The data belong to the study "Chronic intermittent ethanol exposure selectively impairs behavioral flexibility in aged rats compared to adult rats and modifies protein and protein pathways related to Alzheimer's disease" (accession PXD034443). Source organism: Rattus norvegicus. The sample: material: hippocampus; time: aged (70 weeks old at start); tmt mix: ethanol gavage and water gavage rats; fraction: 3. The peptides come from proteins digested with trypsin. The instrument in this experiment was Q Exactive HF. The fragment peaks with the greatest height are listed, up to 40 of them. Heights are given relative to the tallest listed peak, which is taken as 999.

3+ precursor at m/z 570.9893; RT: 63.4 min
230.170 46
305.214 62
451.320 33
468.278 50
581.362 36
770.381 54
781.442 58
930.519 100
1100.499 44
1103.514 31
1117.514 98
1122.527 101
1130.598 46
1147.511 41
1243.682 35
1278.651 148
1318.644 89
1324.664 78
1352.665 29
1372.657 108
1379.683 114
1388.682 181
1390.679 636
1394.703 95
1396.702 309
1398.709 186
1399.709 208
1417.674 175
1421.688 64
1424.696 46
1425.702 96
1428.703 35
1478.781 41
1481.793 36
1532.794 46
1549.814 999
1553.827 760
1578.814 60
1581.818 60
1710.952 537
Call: [TMTpro]-YLAEVATGEK[TMTpro] and a sodium ion in place of a proton (+21.982 Da), position not fixed by the fragments (confidence 30%); else another sequence or form (confidence 70%)
Neutral mass: 1709.946 Da
Fragment annotation:
* 305.214 = tag ion
* 451.320 = y1
* 468.278 = b1
* 581.362 = b2
* 781.442 = b4
* 930.519 = y6
* 1130.598 = y8
* 1243.682 = y9
* 1710.952 = p